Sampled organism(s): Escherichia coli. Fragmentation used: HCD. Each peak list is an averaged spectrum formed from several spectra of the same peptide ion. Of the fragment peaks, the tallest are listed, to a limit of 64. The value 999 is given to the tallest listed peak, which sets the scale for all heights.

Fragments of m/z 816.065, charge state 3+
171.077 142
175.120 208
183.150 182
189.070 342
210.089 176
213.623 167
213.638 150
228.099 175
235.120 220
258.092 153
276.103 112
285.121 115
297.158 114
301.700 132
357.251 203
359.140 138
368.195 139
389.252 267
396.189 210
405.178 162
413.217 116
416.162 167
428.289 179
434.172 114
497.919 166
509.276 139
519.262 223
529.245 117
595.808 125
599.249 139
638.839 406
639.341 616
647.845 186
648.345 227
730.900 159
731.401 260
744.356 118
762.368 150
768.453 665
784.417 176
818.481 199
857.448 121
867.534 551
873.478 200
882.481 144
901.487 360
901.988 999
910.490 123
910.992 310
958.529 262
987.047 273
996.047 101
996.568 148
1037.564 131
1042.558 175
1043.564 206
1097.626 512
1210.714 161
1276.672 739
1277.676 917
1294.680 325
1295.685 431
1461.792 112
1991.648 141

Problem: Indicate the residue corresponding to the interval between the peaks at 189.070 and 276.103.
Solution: The spacing of 87.033 matches serine (S), whose residue mass is 87.032.

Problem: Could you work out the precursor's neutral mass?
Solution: Multiplying (m/z − 1.00728) by 3 gives a neutral mass of 2445.173 Da.

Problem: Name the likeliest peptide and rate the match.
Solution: MGSTGIGNGIAIPHGKLEEDT[+79.9663]LR (prob. 90%); or MGST[+79.9663]GIGNGIAIPHGKLEEDTLR (prob. 5%)

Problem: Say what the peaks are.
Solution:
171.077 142 none
175.120 208 y1
183.150 182 none
189.070 342 b2
210.089 176 none
213.623 167 none
213.638 150 none
228.099 175 none
235.120 220 none
258.092 153 b3-H2O
276.103 112 b3
285.121 115 none
297.158 114 none
301.700 132 none
357.251 203 none
359.140 138 b4-H2O
368.195 139 none
389.252 267 none
396.189 210 none
405.178 162 none
413.217 116 none
416.162 167 b5-H2O
428.289 179 none
434.172 114 b5
497.919 166 none
509.276 139 none
519.262 223 none
529.245 117 b6-H2O
595.808 125 none
599.249 139 none
638.839 406 y11-H3PO4²⁺
639.341 616 y11-H3PO4²⁺ 13C
647.845 186 none
648.345 227 none
730.900 159 y13-H3PO4²⁺
731.401 260 y13-H3PO4²⁺ 13C
744.356 118 none
762.368 150 none
768.453 665 none
784.417 176 none
818.481 199 none
857.448 121 y7-H3PO4
867.534 551 none
873.478 200 none
882.481 144 none
901.487 360 y17-H3PO4²⁺
901.988 999 none
910.490 123 none
910.992 310 none
958.529 262 none
987.047 273 none
996.047 101 none
996.568 148 none
1037.564 131 none
1042.558 175 y9-H3PO4
1043.564 206 y9-H3PO4 13C
1097.626 512 none
1210.714 161 none
1276.672 739 y11-H3PO4
1277.676 917 y11-H3PO4 13C
1294.680 325 none
1295.685 431 none
1461.792 112 none
1991.648 141 none

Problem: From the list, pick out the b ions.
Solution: b2, b3 and b5.

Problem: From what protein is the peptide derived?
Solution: Nitrogen regulatory protein (ptsN, P69829), residues 60 to 82.

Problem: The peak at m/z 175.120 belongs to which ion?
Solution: The peak at m/z 175.120 is the ion y1, which here means the last residue (R), charge 1+.